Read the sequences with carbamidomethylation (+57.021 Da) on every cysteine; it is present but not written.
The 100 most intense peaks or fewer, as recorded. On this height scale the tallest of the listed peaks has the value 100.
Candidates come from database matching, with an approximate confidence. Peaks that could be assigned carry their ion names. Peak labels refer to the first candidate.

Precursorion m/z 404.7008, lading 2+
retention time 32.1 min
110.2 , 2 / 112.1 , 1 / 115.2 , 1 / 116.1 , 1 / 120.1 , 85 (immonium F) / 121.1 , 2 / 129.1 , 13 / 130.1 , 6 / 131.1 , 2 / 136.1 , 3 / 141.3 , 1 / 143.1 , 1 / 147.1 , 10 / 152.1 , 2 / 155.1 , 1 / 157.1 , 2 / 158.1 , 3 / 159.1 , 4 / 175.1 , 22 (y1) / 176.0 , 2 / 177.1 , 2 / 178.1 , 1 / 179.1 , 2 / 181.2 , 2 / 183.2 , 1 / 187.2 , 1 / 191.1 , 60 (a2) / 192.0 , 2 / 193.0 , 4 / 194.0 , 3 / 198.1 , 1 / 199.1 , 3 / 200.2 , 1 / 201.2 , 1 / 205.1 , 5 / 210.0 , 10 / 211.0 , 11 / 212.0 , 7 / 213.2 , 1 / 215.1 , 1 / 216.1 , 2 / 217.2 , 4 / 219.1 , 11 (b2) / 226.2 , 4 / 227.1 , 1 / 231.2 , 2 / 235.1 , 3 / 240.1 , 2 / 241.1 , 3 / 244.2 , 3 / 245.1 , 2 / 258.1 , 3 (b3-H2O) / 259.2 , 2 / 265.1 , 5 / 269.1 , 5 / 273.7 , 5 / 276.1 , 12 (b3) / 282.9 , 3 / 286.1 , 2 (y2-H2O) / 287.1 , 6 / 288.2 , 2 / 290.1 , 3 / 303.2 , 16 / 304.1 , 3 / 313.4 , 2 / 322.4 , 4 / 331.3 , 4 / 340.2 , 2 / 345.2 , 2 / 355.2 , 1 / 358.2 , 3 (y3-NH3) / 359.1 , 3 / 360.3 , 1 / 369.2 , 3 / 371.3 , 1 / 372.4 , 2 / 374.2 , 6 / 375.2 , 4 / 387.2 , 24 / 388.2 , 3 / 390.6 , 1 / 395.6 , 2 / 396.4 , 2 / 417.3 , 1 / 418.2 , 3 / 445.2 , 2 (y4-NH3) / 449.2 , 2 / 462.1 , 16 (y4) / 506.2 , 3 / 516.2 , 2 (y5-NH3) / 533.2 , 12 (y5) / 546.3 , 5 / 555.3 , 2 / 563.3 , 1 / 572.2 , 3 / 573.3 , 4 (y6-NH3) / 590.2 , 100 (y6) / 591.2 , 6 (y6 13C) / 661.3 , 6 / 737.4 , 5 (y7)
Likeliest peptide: AFGASAER
Assignment confidence: high
PTMs: none; Molecular formula: C34H53N11O12; Monoisotopic mass: 807.3875 Da; Intensity explained: 55%; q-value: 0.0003; Order taken from the database: S5-E7

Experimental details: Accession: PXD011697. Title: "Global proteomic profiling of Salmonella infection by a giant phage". The sample analysed here came from Salmonella phage SPN3US. The sample: material: cells; medium: M9CA medium with glucose. Proteins were cut into peptides with trypsin. The instrument used was Orbitrap Fusion Lumos. Low-resolution MS/MS; allow 0.5 m/z on fragment masses.